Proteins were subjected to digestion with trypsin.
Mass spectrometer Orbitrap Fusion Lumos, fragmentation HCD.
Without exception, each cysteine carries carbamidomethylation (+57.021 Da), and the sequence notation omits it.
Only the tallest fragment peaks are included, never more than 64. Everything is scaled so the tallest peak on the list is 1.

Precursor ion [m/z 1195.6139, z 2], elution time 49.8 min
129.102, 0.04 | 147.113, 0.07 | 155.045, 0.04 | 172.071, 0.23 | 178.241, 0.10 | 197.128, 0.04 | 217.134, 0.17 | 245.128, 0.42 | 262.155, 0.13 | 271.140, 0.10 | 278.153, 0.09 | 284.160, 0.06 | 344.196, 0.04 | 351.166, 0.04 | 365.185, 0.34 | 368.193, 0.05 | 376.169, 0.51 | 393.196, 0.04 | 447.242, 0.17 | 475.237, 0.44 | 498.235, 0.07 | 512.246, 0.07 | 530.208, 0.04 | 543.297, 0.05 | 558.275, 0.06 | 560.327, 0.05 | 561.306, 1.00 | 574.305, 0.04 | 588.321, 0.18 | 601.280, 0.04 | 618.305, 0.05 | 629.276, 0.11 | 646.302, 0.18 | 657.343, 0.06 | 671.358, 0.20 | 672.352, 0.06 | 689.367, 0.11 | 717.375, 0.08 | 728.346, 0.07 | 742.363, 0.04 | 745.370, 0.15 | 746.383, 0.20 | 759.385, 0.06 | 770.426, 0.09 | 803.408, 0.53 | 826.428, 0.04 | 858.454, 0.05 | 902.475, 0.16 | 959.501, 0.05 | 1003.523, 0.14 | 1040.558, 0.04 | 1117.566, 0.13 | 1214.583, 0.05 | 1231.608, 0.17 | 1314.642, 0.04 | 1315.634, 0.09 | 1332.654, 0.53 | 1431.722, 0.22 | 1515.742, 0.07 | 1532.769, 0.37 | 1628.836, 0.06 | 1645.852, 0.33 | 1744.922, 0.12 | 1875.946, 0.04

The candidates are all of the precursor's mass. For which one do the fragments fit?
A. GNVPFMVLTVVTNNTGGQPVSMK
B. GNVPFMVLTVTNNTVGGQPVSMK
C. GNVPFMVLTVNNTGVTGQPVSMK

B: GNVPFMVLTVTNNTVGGQPVSMK.

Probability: 99%
Fragment annotation:
561.306  y_5
1332.654  y_13
803.408  y_8
376.169  internal PFM
475.237  internal VPFM
245.128  internal PF
1532.769  y_15
365.185  y_3
1645.852  y_16
172.071  b_2
1431.722  y_14
746.383  y_7
671.358  y_6-H2O
646.302  b_6
588.321  internal PFMVL
1231.608  y_12
217.134  internal PF-CO
902.475  y_9
745.370  b_7
1003.523  y_10
1117.566  y_11
1744.922  y_17
689.367  y_6
629.276  b_6-NH3
271.140  b_3
278.153  y_2
1315.634  y_13-NH3
717.375  a_7
147.113  y_1
728.346  b_7-NH3
498.235  b_5-NH3
1515.742  y_15-NH3
1628.836  y_16-NH3
284.160  internal PVS
1214.583  y_12-NH3
858.454  b_8
618.305  a_6
959.501  b_9
543.297  y_5-H2O
368.193  b_4
197.128  internal VP
351.166  b_4-NH3
155.045  b_2-NH3
1040.558  b_10-H2O
344.196  internal VPF
129.102  y_1-H2O
1314.642  y_13-H2O